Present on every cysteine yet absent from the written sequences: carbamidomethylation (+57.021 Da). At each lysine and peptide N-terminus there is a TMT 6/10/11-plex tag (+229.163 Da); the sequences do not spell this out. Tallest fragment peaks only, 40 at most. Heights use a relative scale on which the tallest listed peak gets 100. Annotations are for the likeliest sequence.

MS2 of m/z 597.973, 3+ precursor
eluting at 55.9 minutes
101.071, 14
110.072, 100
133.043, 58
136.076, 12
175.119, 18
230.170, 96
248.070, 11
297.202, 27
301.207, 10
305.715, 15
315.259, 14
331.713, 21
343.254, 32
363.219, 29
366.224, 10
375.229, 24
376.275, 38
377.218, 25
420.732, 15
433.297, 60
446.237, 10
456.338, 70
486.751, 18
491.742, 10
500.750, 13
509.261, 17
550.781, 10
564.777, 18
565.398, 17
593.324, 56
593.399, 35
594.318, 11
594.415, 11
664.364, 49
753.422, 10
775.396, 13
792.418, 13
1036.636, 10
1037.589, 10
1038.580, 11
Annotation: 376.275 y(1), 433.297 y(2), 593.324 y(3), 664.364 y(4), 792.418 y(5), 343.254 b(1), 456.338 b(2), 593.399 b(3), 297.202 b(3)^2+, 753.422 b(4), 377.218 b(4)^2+, 420.732 b(5)^2+, 500.750 b(6)^2+, 564.777 b(7)^2+, 775.396 y(5)-NH3, 491.742 b(6)-H2O^2+, 315.259 a(1), 565.398 a(3), 248.070 int(CS), 101.071 Q immonium, 110.072 H immonium, 133.043 C(cam) immonium, 230.170 whole tag
Ranked matches:
  ILHCSCQACGK (prob. 0.99)
Modified residues: only the fixed ones; Formula: C68[13C]8H128N20[15N]2O21S3; Calculated monoisotopic mass: 1790.8996 Da

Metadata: The sample under study is from Canis lupus familiaris. Sample conditions: material: cerebrospinal fluid. Digestion protease: trypsin. Data were collected on Q Exactive Plus.